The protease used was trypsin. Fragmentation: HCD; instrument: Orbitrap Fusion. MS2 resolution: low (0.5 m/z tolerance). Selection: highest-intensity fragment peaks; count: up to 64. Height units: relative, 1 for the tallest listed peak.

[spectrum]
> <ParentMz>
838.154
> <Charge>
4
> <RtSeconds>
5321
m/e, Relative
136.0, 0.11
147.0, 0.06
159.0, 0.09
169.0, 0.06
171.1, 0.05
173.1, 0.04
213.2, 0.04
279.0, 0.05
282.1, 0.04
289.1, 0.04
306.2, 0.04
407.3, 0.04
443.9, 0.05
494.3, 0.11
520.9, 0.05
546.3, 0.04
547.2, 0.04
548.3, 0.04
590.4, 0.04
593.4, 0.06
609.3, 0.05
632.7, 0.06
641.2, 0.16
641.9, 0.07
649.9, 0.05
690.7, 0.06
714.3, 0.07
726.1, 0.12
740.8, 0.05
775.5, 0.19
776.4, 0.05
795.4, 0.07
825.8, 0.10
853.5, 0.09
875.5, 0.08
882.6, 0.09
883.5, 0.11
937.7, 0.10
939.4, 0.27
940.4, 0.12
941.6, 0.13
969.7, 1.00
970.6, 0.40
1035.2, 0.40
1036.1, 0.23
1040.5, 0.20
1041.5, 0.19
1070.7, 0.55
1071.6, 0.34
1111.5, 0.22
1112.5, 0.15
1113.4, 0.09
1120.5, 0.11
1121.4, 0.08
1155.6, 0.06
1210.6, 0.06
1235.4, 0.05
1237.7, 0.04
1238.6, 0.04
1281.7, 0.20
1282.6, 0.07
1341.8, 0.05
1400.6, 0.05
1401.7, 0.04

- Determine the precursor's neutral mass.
  The value is 3348.587 Da, the product of (m/z − 1.00728) and 4.

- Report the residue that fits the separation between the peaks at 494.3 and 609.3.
  It works out to 115.0, which fits aspartate (D) (residue mass 115.0).

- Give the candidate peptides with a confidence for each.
  1. AGVLAGHDNRVSCLGVTDDGMAVATGSWDSFLK	confident, 99%

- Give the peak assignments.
  147.0 [y1], 159.0 [immonium W], 407.3 [y3], 494.3 [y4], 520.9 [y9^2+], 609.3 [y5], 726.1 [b15^2+], 775.5 [b16^2+], 795.4 [y6], 825.8 [b17^2+], 882.6 [y7], 883.5 [b18^2+], 939.4 [y8], 940.4 [y8 M+1], 969.7 [b20^2+], 1035.2 [b21^2+], 1040.5 [y9], 1070.7 [b22^2+], 1111.5 [y10], 1112.5 [y10 M+1], 1120.5 [b23^2+], 1155.6 [b24^2+], 1210.6 [y11], 1281.7 [y12], 1282.6 [y12 M+1]

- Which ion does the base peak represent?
  m/z 969.7 represents b20^2+, namely the first 20 residues (AGVLAGHDNRVSCLGVTDDG), charge 2+.

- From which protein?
  Guanine nucleotide-binding protein G(I)/G(S)/G(T) subunit beta-2 (Gnb2, P62880), residues 305 to 337; it is shared, with other genes numbering 1.

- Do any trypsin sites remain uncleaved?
  The sequence shows 1: after R10.